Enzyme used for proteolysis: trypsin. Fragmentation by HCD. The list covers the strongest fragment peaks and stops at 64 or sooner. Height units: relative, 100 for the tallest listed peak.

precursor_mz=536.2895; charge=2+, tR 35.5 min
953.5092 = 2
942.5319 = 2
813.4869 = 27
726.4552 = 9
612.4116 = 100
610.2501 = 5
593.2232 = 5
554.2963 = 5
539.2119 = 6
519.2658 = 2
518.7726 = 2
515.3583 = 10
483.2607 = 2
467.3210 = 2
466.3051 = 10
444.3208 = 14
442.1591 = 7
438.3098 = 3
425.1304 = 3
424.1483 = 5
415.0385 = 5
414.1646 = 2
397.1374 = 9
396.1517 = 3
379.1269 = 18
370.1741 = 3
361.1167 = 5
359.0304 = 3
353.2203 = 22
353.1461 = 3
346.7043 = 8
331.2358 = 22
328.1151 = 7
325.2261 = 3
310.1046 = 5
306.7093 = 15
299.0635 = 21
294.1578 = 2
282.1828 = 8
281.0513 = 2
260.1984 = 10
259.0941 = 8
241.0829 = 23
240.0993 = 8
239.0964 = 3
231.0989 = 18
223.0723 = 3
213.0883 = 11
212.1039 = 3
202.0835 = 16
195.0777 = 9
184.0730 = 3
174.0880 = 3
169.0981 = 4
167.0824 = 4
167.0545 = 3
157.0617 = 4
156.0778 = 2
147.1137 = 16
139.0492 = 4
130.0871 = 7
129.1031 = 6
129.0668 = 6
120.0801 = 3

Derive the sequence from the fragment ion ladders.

Precursor at m/z 536.2895 and 2+, hence neutral mass 1070.564 Da.

For the y series, read from the C-terminus and start from water plus a proton (19.018):
y1 147.1137: +128.0959 = K
y2 260.1984: +113.0847 = L/I
y3 331.2358: +71.0374 = A
y4 444.3208: +113.0850 = L/I
y5 515.3583: +71.0375 = A
y6 612.4116: +97.0533 = P
y7 726.4552: +114.0436 = N
y8 813.4869: +87.0317 = S
y9 942.5319: +129.0450 = possibly E
Whole peptide (MH+) minus the last y ion: 129.04 = E

Result: E<gap 129.0450>SNPALALK, incomplete where a mass is shown. Each L may be isoleucine.

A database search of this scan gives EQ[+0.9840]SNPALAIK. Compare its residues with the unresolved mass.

Q[+0.9840] accounts for the 129.0450 gap (calc. 129.043).
Whole peptide: calculated 1070.561 Da, measured 1070.564.

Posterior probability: 99%
Fragment annotation:
y1-H2O: 129.1031
y1-NH3: 130.0871
y1: 147.1137
internal-PA: 169.0981
internal-SN-CO: 174.0880
internal-SN-H2O: 184.0730
internal-SN: 202.0835
internal-NP: 212.1039
a2: 231.0989
b2-H2O: 241.0829
b2: 259.0941
y2: 260.1984
internal-PAL: 282.1828
y6^2+: 306.7093
b3-H2O: 328.1151
y3: 331.2358
internal-PALA: 353.2203
internal-SNPA: 370.1741
b4-H2O: 442.1591
y4: 444.3208
internal-PALAI: 466.3051
y5: 515.3583
b5-H2O: 539.2119
b6-H2O: 610.2501
y6: 612.4116
y7: 726.4552
y8: 813.4869
y9: 942.5319